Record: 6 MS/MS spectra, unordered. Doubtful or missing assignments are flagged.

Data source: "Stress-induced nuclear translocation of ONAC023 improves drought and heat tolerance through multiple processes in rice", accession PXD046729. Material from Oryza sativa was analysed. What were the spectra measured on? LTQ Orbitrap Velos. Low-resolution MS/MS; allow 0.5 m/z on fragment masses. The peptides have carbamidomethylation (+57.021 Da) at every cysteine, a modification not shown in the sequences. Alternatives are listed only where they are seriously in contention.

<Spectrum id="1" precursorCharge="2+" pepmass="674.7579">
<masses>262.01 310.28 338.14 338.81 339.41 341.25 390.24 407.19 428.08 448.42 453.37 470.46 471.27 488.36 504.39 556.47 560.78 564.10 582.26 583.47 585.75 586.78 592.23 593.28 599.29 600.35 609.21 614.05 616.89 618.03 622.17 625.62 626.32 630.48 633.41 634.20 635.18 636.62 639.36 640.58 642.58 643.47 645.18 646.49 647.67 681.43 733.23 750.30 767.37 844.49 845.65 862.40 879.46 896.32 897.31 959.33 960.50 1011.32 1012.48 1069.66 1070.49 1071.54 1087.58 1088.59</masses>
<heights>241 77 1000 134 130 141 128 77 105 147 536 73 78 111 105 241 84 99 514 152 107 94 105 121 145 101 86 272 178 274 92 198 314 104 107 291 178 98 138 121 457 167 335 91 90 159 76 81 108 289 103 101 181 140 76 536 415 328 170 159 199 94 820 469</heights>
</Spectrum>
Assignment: K(ac)S(ph)DEVT(ph)PQDK
Certainty: 90%
Mods: acetylation on K1, phosphorylation on S2 and phosphorylation on T6; Error: +1.2 ppm; Matched intensity: 47%; Residues whose order the peaks leave open: K1-S2, D9-K10
Fragment ions: 338.14 is b2, 1087.58 is b8, 453.37 is b3, 959.33 is b7, 582.26 is b4, 1088.59 is b8 13C, 960.50 is b7 13C, 1011.32 is y8, 262.01 is y2, 1012.48 is y8 13C, 681.43 is b5, 896.32 is y7, 390.24 is y3, 767.37 is y6, 862.40 is b6, 564.10 is b4-H2O, 750.30 is y6-NH3, 471.27 is b7-H2O^2+, 310.28 is a2, 897.31 is y7 13C, 470.46 is y4-NH3

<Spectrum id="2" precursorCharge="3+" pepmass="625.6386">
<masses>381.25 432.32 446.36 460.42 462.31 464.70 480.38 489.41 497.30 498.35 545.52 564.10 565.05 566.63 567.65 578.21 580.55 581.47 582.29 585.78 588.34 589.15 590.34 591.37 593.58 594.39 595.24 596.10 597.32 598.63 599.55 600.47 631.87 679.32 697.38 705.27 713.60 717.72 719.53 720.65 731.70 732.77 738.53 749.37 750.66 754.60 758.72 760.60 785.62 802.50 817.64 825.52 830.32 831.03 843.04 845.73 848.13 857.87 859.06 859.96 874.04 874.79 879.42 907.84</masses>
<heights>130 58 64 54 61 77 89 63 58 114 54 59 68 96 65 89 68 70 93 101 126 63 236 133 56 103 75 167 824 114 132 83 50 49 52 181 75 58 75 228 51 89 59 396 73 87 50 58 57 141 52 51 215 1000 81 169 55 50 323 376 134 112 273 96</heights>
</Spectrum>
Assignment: unknown

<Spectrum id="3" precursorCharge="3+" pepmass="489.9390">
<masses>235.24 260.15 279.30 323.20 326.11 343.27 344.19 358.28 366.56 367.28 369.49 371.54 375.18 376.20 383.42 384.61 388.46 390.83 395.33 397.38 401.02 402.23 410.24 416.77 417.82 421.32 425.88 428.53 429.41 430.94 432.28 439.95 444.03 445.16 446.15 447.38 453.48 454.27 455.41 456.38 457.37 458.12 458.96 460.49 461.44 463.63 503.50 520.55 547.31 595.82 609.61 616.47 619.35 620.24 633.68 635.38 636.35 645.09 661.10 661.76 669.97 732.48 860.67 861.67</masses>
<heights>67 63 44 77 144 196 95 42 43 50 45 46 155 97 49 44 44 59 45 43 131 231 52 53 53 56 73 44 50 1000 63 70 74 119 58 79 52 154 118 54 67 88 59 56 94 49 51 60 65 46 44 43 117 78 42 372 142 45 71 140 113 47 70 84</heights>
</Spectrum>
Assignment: RGK(ac)AT(ph)VPYVLIK picked at isotope +1
Certainty: 90%
Alternative assignments: (ac)-RGKAT(ph)VPYVLIK picked at isotope +1, 5%
Localization is not certain.
Mods: acetylation on K3 and phosphorylation on T5; Matched intensity: 14%; Residues whose order the peaks leave open: R1-V6, Y8-L10, I11-K12
Fragment ions for the first candidate: 635.38 is y5, 454.27 is y4-H2O, 619.35 is b5-NH3, 458.12 is y8-H3PO4^2+, 260.15 is y2, 732.48 is y6

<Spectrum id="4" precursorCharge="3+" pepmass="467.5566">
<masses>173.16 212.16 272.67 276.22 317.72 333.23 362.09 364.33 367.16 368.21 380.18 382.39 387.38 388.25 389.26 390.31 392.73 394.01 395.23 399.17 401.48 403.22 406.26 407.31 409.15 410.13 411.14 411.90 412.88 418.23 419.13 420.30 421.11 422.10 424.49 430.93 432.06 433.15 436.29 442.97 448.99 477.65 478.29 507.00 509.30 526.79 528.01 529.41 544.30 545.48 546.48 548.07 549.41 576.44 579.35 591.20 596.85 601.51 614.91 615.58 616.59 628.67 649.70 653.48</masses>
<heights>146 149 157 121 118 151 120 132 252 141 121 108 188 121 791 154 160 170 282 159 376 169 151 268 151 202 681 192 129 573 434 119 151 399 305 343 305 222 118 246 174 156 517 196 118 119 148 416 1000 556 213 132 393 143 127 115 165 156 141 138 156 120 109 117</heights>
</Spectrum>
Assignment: GFQVNS(ph)AN(deam)IISK(ac)
Certainty: 60%
Alternative assignments: GFQVNS(ph)ANIISK(ac) picked at isotope +1, 25%; GFQVN(deam)S(ph)ANIISK(ac), 5%
Either deamidation, or the instrument picked a heavier isotope.
Fragment ions for the first candidate: 389.26 is y3, 401.48 is b8-H3PO4^2+, 507.00 is b9^2+, 392.73 is b7^2+, 390.31 is y3 13C, 333.23 is b3, 276.22 is y2

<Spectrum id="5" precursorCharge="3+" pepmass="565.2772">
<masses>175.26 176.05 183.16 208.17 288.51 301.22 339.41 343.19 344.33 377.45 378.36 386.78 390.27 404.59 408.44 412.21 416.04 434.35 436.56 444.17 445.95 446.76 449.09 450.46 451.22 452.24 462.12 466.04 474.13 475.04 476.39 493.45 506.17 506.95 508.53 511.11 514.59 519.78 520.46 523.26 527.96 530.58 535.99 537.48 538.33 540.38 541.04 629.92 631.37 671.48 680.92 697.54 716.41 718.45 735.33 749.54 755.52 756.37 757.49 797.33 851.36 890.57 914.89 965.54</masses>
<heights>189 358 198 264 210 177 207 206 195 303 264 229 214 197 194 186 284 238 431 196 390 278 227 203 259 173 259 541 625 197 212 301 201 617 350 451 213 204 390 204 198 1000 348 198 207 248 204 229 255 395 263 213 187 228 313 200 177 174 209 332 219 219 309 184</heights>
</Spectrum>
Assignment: unknown

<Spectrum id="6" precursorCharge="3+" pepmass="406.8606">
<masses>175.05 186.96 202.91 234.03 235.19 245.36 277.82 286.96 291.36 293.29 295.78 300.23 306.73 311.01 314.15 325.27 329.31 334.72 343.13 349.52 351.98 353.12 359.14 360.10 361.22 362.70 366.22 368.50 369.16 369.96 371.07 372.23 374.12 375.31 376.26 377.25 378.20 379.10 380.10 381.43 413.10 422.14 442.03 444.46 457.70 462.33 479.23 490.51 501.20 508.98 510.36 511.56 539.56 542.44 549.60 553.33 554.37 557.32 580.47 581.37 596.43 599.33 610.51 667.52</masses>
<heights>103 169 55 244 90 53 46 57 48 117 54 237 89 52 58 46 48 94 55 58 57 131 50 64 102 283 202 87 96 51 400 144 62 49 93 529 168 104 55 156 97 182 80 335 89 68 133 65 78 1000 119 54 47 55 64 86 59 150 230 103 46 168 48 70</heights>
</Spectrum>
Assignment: M(ox)YRLGASSCR picked at isotope +2
Certainty: 98%
Mods: oxidation on M1; Matched intensity: 21%; Residues whose order the peaks leave open: M1-Y2, L4-A6
Fragment ions: 508.98 is y4, 234.03 is b3^2+, 422.14 is y3, 175.05 is y1, 442.03 is b8^2+, 311.01 is b2